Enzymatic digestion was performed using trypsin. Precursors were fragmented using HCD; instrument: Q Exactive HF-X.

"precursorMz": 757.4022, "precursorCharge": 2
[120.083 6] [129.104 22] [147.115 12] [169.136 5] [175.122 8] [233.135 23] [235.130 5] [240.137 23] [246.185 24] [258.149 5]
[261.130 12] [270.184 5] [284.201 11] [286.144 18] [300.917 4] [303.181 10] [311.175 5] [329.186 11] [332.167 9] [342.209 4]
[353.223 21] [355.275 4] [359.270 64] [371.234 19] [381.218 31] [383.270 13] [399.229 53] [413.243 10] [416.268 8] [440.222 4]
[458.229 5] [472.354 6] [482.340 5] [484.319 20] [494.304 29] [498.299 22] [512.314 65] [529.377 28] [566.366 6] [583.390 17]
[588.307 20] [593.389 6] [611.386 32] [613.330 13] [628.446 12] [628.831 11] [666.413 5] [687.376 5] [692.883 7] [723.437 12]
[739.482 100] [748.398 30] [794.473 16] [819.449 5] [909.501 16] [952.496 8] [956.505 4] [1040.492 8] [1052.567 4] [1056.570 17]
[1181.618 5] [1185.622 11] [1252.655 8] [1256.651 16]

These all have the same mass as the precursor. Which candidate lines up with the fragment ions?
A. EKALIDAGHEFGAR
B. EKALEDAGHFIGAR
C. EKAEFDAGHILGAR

C, peptide EKAEFDAGHILGAR.

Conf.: 0.99
Fragment assignments: 120.083 (imm. F); 175.122 (y1); 240.137 (b2-H2O); 258.149 (b2); 284.201 (int ILG); 303.181 (y3); 311.175 (b3-H2O); 329.186 (b3); 416.268 (y4); 440.222 (b4-H2O); 458.229 (b4); 628.831 (y12^2+); 666.413 (y6); 692.883 (y13^2+); 723.437 (y7); 748.398 (precursor-H2O^2+); 794.473 (y8); 909.501 (y9); 1056.570 (y10); 1185.622 (y11); 1256.651 (y12)